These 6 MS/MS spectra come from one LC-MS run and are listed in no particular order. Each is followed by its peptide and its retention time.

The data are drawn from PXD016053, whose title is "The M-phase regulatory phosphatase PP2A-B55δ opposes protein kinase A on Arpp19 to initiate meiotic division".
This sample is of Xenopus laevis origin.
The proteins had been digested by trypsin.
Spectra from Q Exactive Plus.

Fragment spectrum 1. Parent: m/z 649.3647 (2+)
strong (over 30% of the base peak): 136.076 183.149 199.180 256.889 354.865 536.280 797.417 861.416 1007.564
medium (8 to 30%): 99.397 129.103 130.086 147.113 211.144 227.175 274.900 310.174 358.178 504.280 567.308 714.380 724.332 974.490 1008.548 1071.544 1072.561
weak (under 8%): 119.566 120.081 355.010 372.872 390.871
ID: ILPIM(+15.99)FGSLYK (0.99)
Interpreted peaks: F immonium at 120.081, y1-H2O at 129.103, y1-NH3 at 130.086, Y immonium at 136.076, y1 at 147.113, int LP-CO at 183.149, a2 at 199.180, int LP at 211.144, b2 at 227.175, y2 at 310.174, int PIM(+15.99) at 358.178, y9-CH4SO^2 at 504.280, y9^2 at 536.280, y5 at 567.308, y6 at 714.380, y7-CH4SO at 797.417, y7 at 861.416, y8 at 974.490, y9 at 1071.544
RT: 57.1 min

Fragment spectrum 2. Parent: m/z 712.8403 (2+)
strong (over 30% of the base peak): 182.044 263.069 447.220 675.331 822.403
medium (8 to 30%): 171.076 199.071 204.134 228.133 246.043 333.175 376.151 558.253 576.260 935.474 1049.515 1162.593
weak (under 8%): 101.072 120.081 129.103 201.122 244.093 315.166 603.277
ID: DM(+15.99)LNLFVENEGK (0.99)
Interpreted peaks: F immonium at 120.081, y1-H2O at 129.103, b2-CH4SO at 199.071, y2 at 204.134, int LN at 228.133, int EN at 244.093, b2 at 263.069, y3-H2O at 315.166, y3 at 333.175, b3 at 376.151, y4 at 447.220, y5-H2O at 558.253, y5 at 576.260, b5 at 603.277, y6 at 675.331, y7 at 822.403, y8 at 935.474, y9 at 1049.515, y10 at 1162.593
RT: 48.8 min

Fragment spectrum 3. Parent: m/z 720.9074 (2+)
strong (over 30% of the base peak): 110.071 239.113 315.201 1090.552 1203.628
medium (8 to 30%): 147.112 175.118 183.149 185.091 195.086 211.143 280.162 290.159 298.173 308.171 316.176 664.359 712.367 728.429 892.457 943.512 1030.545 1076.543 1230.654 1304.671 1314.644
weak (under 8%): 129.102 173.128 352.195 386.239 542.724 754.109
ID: LPSLSSQGLATAPAK (0.99)
Interpreted peaks: y1-H2O at 129.102, y1 at 147.112, a2 at 183.149, b2 at 211.143, b3-H2O at 280.162, b3 at 298.173, y3 at 315.201, y4 at 386.239, y14^2 at 664.359, y8 at 728.429, y10 at 943.512, y11 at 1030.545, y13 at 1230.654
RT: 38.2 min

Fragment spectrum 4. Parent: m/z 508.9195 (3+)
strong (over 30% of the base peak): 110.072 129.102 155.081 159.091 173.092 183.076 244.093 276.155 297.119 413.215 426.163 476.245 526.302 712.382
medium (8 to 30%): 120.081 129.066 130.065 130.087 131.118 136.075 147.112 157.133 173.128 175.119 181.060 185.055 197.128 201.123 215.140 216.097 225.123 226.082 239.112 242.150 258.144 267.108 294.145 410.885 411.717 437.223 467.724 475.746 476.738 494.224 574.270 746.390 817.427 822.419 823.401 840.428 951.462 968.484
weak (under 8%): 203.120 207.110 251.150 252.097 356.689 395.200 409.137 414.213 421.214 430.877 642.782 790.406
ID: EANELQQWIHEK (0.99)
Interpreted peaks: H immonium at 110.072, y1-H2O at 129.102, y1-NH3 at 130.087, y1 at 147.112, W immonium at 159.091, a2 at 173.092, b2-H2O at 183.076, y3^2 at 207.110, int NE-CO at 216.097, int NE-H2O at 226.082, int HE-CO at 239.112, int LQ at 242.150, int NE at 244.093, int IH at 251.150, y2-H2O at 258.144, int HE at 267.108, y2 at 276.155, b3-H2O at 297.119, y5^2 at 356.689, y3-H2O at 395.200, y6-H2O^2 at 411.717, y3 at 413.215, b4-H2O at 426.163, y7-H2O^2 at 475.746, y7-NH3^2 at 476.245, y4 at 526.302, y5 at 712.382, y6-H2O at 822.419, y6-NH3 at 823.401, y6 at 840.428, y7-NH3 at 951.462, y7 at 968.484
RT: 46.2 min

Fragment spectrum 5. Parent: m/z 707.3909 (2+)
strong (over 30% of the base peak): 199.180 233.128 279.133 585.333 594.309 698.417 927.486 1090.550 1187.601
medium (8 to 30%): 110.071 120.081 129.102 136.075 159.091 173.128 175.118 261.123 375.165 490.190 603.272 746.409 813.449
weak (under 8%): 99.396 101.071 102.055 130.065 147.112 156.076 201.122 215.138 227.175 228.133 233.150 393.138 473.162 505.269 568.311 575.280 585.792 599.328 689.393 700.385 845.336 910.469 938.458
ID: IIPYNDLPALER (0.99)
Interpreted peaks: E immonium at 102.055, Y immonium at 136.075, y1 at 175.118, a2 at 199.180, b2 at 227.175, int PY-CO at 233.128, int PY at 261.123, int PYN at 375.165, int YND at 393.138, int PYND at 490.190, y5-NH3 at 568.311, y5 at 585.333, y10-NH3^2 at 585.792, y10^2 at 594.309, int PYNDL at 603.272, y6 at 698.417, y7 at 813.449, y8 at 927.486, y9 at 1090.550, y10 at 1187.601
RT: 54.9 min

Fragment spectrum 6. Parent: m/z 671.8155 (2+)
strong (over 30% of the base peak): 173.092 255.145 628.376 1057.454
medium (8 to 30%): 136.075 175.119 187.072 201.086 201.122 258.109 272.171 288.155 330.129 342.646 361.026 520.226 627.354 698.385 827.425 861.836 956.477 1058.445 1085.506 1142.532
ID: ADAEEEAANRIPG (0.99)
Interpreted peaks: y2 at 173.092, b2 at 187.072, int AE at 201.086, b3 at 258.109, int AEE at 330.129, b10-H2O^2 at 520.226, y6 at 627.354, y7 at 698.385, y8 at 827.425, y9 at 956.477, b10 at 1057.454, y10 at 1085.506
RT: 27.7 min